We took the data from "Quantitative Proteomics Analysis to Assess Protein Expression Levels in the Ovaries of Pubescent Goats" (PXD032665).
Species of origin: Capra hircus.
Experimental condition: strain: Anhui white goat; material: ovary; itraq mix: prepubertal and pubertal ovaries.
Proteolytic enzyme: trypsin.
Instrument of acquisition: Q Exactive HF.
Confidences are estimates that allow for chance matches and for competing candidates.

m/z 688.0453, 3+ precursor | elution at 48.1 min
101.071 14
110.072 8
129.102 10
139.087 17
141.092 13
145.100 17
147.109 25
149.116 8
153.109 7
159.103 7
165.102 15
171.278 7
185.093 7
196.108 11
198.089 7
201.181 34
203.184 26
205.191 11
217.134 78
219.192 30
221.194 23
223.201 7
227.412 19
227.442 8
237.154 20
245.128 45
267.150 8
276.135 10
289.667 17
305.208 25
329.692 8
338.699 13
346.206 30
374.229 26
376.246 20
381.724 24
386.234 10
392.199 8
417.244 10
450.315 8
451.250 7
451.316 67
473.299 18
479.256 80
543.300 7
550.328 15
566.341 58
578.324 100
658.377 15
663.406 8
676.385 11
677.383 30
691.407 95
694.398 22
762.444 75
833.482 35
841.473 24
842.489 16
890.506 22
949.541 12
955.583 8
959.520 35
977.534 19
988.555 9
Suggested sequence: [iTRAQ8plex]-C[Propionamide]VLAAGSPFFQDK[iTRAQ8plex] (fairly confident, 90%)
Modifications: an iTRAQ 8-plex tag on the N-terminus, propionamide on C1 and an iTRAQ 8-plex tag on K13 | Calculated mass: 2061.1179 Da | Mass error: -1.8 ppm | Backbone bonds with an ion: 11 of 12
Explained peaks: b2 578.324, b3 691.407, b1 479.256, internal-PF-CO 217.134, b4 762.444, y1 451.316, y2 566.341, internal-PF 245.128, b7-H2O 959.520, b5 833.482, cleaved tag 305.208, y4 841.473, y3 694.398, b6 890.506, b7 977.534, a2 550.328, imm(Q) 101.071, y3-H2O(2+) 338.699, a7 949.541, y3-H2O 676.385, internal-FQ 276.135, a3 663.406, internal-SP 185.093, y6(2+) 543.300